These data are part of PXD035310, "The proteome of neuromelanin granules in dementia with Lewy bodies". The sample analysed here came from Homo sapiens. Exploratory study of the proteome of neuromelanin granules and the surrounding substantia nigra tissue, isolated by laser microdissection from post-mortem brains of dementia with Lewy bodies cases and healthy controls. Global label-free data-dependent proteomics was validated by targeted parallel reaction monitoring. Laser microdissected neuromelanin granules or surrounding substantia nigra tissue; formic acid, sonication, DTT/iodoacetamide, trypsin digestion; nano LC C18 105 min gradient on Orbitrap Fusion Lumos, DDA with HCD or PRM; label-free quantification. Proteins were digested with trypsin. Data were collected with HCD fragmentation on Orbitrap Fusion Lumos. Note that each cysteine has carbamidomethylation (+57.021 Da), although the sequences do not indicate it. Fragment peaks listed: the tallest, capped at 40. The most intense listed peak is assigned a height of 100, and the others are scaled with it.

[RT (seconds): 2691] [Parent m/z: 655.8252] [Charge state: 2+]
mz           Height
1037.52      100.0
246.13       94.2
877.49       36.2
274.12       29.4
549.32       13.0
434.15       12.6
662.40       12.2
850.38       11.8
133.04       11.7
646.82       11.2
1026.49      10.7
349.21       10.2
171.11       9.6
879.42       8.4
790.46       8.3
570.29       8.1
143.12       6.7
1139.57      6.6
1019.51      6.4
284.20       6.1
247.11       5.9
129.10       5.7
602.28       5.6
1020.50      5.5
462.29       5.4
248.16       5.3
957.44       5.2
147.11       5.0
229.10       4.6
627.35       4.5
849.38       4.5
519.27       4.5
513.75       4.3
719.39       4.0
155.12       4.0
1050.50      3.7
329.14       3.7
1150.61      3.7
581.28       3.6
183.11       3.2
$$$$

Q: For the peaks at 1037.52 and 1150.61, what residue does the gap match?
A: The residue matching the gap of 113.09 is leucine or isoleucine (L/I), residue mass 113.08.

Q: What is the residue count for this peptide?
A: Number of residues: 11.

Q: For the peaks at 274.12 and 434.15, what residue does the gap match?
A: Observed 160.03, residue mass 160.03, matched to cysteine (C) with carbamidomethylation.

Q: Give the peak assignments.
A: 147.11 (y1+ +K), 248.16 (y2+ +T), 349.21 (y3+ +T), 462.29 (y4+ +L), 549.32 (y5+ +S), 662.40 (y6+ +L), 790.46 (y7+ +Q), 877.49 (y8+ +S), 1037.52 (y9+ +C), 519.27 (y9++), 1150.61 (y10+ +I), 274.12 (b2+ +CI), 434.15 (b3+ +C), 129.10 (y1-H2O+), 1019.51 (y9-H2O+), 1020.50 (y9-NH3+), 133.04 (a1+), 246.13 (a2+), 646.82 (precursor-H2O++)

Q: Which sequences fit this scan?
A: CICSQLSLTTK, 99%
Likely co-fragmented peptide: AVLFCLSEDKK/2 at m/z 655.34, with 171.11 (b2+), 284.20 (b3+), 719.39 (y6+), 879.42 (y7+), 1026.49 (y8+), 1139.57 (y9+)